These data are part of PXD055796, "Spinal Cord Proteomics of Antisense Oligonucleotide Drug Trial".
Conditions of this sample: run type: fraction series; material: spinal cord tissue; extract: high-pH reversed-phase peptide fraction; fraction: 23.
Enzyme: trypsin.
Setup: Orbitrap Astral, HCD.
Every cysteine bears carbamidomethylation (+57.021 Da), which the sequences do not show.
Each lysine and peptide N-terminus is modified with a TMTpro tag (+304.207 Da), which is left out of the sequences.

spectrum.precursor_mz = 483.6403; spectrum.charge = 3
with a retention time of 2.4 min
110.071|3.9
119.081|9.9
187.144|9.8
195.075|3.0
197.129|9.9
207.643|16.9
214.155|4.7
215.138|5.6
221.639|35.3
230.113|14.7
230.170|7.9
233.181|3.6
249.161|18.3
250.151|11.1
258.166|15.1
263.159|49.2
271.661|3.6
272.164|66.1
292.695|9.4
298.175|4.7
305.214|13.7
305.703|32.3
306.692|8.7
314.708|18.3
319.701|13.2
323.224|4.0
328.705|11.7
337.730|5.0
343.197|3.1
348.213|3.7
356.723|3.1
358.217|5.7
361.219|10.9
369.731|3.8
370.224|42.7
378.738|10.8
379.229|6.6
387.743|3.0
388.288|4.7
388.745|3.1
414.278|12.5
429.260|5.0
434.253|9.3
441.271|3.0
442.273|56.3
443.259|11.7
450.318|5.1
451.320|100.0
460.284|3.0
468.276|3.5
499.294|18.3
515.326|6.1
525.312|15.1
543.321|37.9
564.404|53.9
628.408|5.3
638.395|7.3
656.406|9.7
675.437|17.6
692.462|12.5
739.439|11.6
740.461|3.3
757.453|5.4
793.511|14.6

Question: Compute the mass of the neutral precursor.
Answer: Mass (neutral) 1447.899 Da, computed as (m/z − 1.00728) × 3.

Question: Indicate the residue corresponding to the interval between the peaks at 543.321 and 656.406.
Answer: The separation is 113.085, consistent with leucine or isoleucine (L/I) at residue mass 113.084.

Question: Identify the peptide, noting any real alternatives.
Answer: HTLTQIK
Match probability: 99%

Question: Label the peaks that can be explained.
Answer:
- y1, 451.320
- y2, 564.404
- y3, 692.462
- y4, 793.511
- b1, 442.273
- b1++, 221.639
- b2, 543.321
- b2++, 272.164
- b3, 656.406
- b3++, 328.705
- b4, 757.453
- b4++, 379.229
- b5++, 443.259
- y3-NH3, 675.437
- y4-NH3++, 388.745
- b2-H2O, 525.312
- b2-H2O++, 263.159
- b3-H2O, 638.395
- b3-H2O++, 319.701
- b4-H2O, 739.439
- b4-H2O++, 370.224
- b5-H2O++, 434.253
- a1, 414.278
- a2, 515.326
- a3, 628.408
- internal-TL-CO, 187.144
- internal-TL-H2O, 197.129
- internal-TL, 215.138
- internal-TQ, 230.113
- internal-LTQ, 343.197
- immonium H, 110.071
- intact tag, 305.214